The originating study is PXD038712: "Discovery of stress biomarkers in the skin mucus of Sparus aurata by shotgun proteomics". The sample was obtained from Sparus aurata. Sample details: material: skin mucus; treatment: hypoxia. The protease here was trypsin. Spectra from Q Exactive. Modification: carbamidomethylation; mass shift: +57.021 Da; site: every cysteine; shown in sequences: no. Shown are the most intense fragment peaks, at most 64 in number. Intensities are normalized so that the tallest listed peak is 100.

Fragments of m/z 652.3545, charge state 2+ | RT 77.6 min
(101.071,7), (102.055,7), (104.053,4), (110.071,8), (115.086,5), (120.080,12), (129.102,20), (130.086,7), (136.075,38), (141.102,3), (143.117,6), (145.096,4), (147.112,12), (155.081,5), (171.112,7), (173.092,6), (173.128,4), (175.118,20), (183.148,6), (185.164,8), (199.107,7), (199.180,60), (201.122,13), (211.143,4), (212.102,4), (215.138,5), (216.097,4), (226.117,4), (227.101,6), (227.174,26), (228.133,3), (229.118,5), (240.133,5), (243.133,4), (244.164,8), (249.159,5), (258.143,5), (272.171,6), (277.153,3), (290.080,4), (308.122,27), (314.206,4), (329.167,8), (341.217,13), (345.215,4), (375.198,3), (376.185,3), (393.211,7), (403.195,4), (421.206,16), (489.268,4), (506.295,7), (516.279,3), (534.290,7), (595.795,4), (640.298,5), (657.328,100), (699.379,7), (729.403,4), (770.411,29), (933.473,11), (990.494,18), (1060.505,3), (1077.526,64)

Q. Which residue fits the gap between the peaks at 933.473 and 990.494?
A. The interval measures 57.021 and matches glycine (G), residue mass 57.021.

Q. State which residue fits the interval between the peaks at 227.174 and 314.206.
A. The residue matching the gap of 87.032 is serine (S), residue mass 87.032.

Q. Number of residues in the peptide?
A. It contains 12 residues.

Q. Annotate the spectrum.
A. 175.12 y1 +R, 375.20 y3 +AE, 657.33 y6 +PAN, 329.17 y6²⁺, 770.41 y7 +L, 933.47 y8 +Y, 990.49 y9 +G, 1077.53 y10 +S, 227.17 b2 +LL, 314.21 b3 +S, 534.29 b5 +GY, 640.30 y6-NH3, 1060.51 y10-NH3, 516.28 b5-H2O, 199.18 a2, 506.30 a5, 173.13 internal-LS-CO, 183.15 internal-LP-CO, 201.12 internal-LS, 211.14 internal-LP, 240.13 internal-LSG-H2O, 249.16 internal-YL-CO, 258.14 internal-LSG, 277.15 internal-YL, 308.12 internal-SGY, 421.21 internal-LSGY, 102.06 immonium E, 136.08 immonium Y

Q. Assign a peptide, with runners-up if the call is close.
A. LLSGYLPANAER
Certainty: confident, 99%

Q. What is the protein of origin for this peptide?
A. TBC1 domain family, member 22a (TBC1D22A, A0A671TTG7), residues 265 to 276.

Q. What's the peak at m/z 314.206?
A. The signal at m/z 314.206 is annotated b3: the first 3 residues (LLS), charge 1+.